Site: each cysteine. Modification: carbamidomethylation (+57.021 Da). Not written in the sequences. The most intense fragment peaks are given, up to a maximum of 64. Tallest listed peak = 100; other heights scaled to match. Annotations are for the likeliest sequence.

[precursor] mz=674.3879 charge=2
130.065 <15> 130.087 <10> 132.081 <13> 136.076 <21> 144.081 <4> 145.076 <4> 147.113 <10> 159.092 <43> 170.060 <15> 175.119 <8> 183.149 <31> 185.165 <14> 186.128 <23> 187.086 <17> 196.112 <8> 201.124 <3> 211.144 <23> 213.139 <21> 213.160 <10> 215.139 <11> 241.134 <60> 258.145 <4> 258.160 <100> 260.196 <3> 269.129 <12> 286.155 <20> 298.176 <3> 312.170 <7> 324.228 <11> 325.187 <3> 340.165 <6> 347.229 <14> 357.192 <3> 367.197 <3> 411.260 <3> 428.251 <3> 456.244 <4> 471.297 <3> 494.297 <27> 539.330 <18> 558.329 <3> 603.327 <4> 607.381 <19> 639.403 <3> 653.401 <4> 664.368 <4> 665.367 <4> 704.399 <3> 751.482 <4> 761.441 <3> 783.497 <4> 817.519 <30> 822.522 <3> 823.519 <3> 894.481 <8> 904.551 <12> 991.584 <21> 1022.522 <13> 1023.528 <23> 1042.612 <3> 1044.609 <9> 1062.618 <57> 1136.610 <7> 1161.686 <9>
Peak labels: 147.11 is y1; 260.20 is y2; 347.23 is y3; 494.30 is y4; 607.38 is y5; 817.52 is y7; 904.55 is y8; 991.58 is y9; 1062.62 is y10; 1161.69 is y11; 286.16 is b2; 357.19 is b3; 130.09 is y1-NH3; 1044.61 is y10-H2O; 258.16 is a2; 183.15 is internal PI-CO; 201.12 is internal SL; 211.14 is internal PI; 258.15 is internal VAS; 298.18 is internal SPI; 324.23 is internal PII; 411.26 is internal SPII; 471.30 is internal PIIF; 558.33 is internal PIIFS; 159.09 is imm(W)
Proposed sequence: WVASSPIIFSLK
Confidence: very high, 99%
Next best: none in contention
PTMs: none | Chemical formula: C66H102N14O16 | Bond coverage: 10 of 11 | Protein: DNA-damage-repair/toleration protein DRT100 family (KK1_046384, A0A151QRF6) | Position in protein: 291-302 | Protein's organism: Cajanus cajan | Neutral mass: 1346.761 Da | Order not fixed by the main ion series: P6-I7

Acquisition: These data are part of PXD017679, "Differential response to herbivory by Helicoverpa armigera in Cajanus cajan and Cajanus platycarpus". The sample analysed here came from Cajanus cajan. Leaf proteomes of pod borer susceptible Cajanus cajan and resistant wild relative Cajanus platycarpus are compared after Helicoverpa armigera herbivory. The design likely includes control and herbivore-fed leaves at time points such as 96 h. Experimental condition: material: leaf. Protein digestion was performed with trypsin. The experiment used Q Exactive HF as its mass spectrometer.